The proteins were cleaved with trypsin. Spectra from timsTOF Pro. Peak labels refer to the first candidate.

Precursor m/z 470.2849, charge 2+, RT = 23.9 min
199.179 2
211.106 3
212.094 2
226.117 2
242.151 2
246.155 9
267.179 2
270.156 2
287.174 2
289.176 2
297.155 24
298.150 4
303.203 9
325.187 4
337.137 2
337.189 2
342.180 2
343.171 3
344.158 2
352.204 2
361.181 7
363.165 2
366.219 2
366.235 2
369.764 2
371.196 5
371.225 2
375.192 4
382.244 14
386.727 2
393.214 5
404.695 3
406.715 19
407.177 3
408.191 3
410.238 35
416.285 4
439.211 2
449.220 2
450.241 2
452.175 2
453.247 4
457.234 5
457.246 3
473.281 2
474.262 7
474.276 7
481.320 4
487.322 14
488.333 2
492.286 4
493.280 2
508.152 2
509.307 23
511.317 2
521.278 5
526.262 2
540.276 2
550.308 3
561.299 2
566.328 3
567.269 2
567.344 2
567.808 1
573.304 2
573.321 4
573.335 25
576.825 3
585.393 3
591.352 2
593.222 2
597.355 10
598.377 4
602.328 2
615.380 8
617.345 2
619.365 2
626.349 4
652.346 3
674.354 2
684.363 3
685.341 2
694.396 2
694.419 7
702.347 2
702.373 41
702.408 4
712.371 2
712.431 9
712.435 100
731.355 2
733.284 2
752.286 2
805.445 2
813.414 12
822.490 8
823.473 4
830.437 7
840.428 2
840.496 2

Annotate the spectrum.
211.106 b2-NH3, 297.155 PQA internal, 303.203 y3, 325.187 b3, 410.238 PQAL internal, 416.285 y4, 453.247 b4, 487.322 y5, 509.307 PQALV internal, 566.328 PQALVG internal, 615.380 y6, 619.365 b6-H2O, 712.435 y7, 823.473 y8-NH3, 840.496 y8

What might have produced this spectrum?
VQPQALVGK - very high, 99%